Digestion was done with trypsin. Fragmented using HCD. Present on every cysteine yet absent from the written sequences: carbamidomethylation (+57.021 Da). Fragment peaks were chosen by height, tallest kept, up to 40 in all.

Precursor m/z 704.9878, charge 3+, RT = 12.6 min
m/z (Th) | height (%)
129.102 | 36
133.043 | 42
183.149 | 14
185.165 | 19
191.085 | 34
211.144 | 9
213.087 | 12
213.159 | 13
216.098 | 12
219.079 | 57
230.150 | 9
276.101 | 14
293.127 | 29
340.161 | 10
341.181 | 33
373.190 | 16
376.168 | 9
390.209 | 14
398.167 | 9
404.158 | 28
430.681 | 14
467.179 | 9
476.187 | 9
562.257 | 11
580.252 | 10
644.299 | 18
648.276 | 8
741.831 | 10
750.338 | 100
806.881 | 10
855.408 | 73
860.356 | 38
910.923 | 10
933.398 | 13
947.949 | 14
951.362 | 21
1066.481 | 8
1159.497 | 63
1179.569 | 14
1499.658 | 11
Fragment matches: 750.338 y14(2+), 855.408 y16(2+), 1159.497 y11, 219.079 b2, 191.085 a2, 341.181 int PDK, 404.158 b4, 644.299 y12(2+), 276.101 b3, 947.949 y18(2+), 390.209 y3, 183.149 int PL-CO, 933.398 y9, 213.087 int PD, 216.098 int QS, 562.257 y5, 1499.658 y14, 741.831 y14-NH3(2+), 340.161 b4-CH4SO, 806.881 y15(2+), 580.252 y11(2+), 910.923 y17-NH3(2+), 211.144 int PL
Ranking: {"M[Oxidation]AGQPLPDKPEAGNEGDQSR": "90%"}
Calculated mass: 2111.9542 Da
Precursor error: -6.0 ppm
Backbone bonds with an ion: 10 of 19
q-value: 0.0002
Precursor neutral mass: 2111.942 Da
Order not shown by the fragments: M1-A2, P7-D8, P10-E11, A12-E15, G16-D17, Q18-R20